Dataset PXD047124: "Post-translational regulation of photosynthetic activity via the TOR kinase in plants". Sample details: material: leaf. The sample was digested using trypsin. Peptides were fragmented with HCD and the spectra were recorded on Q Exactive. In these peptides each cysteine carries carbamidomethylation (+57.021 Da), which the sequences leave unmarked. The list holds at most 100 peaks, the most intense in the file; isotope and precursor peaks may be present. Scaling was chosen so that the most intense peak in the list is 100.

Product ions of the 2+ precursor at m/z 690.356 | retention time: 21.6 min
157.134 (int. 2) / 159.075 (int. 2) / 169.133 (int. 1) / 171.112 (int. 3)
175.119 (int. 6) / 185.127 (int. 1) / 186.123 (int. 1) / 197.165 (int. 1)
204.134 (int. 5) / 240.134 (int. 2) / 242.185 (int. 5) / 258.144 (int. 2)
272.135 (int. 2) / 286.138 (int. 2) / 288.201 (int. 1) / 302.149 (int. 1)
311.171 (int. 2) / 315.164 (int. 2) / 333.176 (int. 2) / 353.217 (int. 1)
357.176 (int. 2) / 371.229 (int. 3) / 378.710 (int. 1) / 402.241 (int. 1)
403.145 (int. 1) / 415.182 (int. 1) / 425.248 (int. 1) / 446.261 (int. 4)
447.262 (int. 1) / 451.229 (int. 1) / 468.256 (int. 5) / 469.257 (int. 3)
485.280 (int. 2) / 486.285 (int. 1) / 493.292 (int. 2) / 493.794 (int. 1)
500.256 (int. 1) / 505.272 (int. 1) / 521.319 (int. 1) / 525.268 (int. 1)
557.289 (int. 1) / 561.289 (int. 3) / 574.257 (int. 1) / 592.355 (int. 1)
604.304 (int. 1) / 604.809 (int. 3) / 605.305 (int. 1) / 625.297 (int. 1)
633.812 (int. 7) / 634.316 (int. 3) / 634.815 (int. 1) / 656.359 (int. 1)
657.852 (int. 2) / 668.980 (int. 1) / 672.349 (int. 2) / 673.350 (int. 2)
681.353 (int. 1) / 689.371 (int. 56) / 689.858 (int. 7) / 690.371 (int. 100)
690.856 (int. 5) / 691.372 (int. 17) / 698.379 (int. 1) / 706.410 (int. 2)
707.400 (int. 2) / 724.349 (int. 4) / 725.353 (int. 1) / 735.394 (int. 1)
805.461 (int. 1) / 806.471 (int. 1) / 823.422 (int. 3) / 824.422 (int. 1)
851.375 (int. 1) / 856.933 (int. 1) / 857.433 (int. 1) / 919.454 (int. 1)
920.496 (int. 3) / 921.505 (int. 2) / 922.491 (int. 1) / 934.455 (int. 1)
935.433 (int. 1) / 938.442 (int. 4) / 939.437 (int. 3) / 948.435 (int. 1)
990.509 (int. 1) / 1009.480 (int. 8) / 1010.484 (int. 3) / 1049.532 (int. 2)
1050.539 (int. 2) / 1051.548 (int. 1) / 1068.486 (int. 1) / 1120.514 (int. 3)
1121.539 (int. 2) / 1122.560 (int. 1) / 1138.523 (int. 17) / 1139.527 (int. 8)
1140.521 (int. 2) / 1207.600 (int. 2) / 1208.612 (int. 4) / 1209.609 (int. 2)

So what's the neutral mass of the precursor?
In daltons, 1378.697, from (m/z − 1.00728) × 2.

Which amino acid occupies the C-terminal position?
Lysine, symbol K.

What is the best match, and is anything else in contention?
LKEADVYDLEGK, probability 99%

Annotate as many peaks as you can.
m/z 204.134: y2
m/z 333.176: y3
m/z 446.261: y4
m/z 561.289: y5
m/z 724.349: y6
m/z 823.422: y7
m/z 938.442: y8
m/z 1009.480: y9
m/z 1138.523: y10
m/z 633.812: y11++
m/z 242.185: b2
m/z 371.229: b3
m/z 557.289: b5
m/z 656.359: b6
m/z 934.455: b8
m/z 186.123: y2-H2O
m/z 315.164: y3-H2O
m/z 1120.514: y10-H2O
m/z 625.297: y11-NH3++
m/z 353.217: b3-H2O
m/z 681.353: precursor-H2O++
m/z 240.134: int(KE-H2O)
m/z 258.144: int(KE)
m/z 286.138: int(ADV)
m/z 415.182: int(EADV)
m/z 447.262: y4 M+1
m/z 634.316: y11++ M+1
m/z 634.815: y11++ M+2
m/z 725.353: y6 M+1
m/z 824.422: y7 M+1
m/z 1010.484: y9 M+1
m/z 1139.527: y10 M+1
m/z 1140.521: y10 M+2

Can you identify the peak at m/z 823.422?
The m/z 823.422 peak is y7, meaning the last 7 residues (VYDLEGK), charge 1+.

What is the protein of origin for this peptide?
RNA-binding protein Luc7-like 2 isoform X1 (LOC104233701, A0A1U7X6Y9, Nicotiana sylvestris), residues 138 to 149; number of other genes with the same peptide: 1.

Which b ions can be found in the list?
b2, b3, b5, b6 and b8.